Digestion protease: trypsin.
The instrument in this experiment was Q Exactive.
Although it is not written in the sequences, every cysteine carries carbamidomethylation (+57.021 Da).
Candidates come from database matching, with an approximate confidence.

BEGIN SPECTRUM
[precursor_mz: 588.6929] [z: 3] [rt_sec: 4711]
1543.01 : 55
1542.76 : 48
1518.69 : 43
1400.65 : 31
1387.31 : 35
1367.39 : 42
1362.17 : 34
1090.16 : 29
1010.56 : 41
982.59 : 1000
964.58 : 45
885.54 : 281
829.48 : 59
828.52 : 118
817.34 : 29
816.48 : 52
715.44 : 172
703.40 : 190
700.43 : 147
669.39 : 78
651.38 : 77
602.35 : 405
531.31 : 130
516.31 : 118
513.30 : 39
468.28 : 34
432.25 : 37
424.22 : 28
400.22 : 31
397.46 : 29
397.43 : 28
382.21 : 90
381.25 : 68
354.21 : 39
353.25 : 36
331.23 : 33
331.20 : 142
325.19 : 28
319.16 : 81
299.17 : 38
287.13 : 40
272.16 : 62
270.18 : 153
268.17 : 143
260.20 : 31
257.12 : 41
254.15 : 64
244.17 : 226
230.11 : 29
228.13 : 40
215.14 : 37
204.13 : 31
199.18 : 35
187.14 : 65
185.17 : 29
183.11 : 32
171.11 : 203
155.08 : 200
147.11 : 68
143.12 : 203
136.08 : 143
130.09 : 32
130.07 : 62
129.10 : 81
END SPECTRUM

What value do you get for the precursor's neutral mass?
Neutral mass: 1763.057 Da; formula: (m/z − 1.00728) × 3.

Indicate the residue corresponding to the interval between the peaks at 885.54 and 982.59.
Observed difference: 97.05. Matching residue: proline (P). Residue mass: 97.05.

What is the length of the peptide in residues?
The peptide has 19 residues.

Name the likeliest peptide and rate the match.
AVVIGTAGIPGLLASLSPK
ID confidence: confident

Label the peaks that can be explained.
y10 = 982.59, y6 = 602.35, y9 = 885.54, y2 = 244.17, b2 = 171.11, a2 = 143.12, int. PG = 155.08, y7 = 715.44, b3 = 270.18, int. GIP = 268.17, y3 = 331.20, y5 = 531.31, y8 = 828.52, y1-H2O = 129.10, b8 = 669.39, b8-H2O = 651.38, y1 = 147.11, int. IPGL = 381.25, int. IGT-H2O = 254.15, int. IGT = 272.16, y10-H2O = 964.58, int. GTAG = 287.13, y5-H2O = 513.30, y1-NH3 = 130.09, int. GTA = 230.11, int. GIPG = 325.19

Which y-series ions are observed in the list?
y1, y2, y3, y5, y6, y7, y8, y9 and y10.

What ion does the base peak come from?
m/z 982.59, ion y10, the last 10 residues (PGLLASLSPK), charge 1+.

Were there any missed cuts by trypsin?
None were missed.